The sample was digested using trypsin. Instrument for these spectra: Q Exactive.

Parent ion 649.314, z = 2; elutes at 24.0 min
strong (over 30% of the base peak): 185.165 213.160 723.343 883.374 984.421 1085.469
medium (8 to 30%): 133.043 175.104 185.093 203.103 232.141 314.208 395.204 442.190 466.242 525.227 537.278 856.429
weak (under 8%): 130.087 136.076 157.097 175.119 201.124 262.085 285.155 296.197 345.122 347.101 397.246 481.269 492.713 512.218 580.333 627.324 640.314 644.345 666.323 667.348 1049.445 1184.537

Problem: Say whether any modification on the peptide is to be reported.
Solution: Yes: carbamidomethylation on C5.

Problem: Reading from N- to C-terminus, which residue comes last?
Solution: Residue: arginine (R).

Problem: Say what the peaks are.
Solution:
immonium C(cam)	133.043
immonium Y	136.076
y1	175.119
internal TT-H2O	185.093
a2	185.165
internal VT	201.124
internal TT	203.103
b2	213.160
y2	232.141
internal TC[+57.0215]	262.085
b3-H2O	296.197
b3	314.208
internal C[+57.0215]GE	347.101
y3	395.204
b4-H2O	397.246
y8++	442.190
y4	466.242
y9++	492.713
y5	537.278
p-H2O++	640.314
y6	666.323
y7	723.343
y8	883.374
y9	984.421
y10	1085.469
y11	1184.537

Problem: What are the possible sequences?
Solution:
1) IVTTC[+57.0215]GEAAYGR (confident)

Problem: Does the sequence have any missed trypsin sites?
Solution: No missed cleavages.

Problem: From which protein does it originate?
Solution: Mixed type I polyketide synthase-non ribosomal peptide synthetase (FRAAL1880, Q0RPK1), residues 331 to 342.

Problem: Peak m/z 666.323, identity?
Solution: m/z 666.323 is assigned as y6, that is, the last 6 residues (EAAYGR), charge 1+.

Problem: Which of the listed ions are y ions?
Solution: y1, y2, y3, y4, y5, y6, y7, y8, y9, y10 and y11.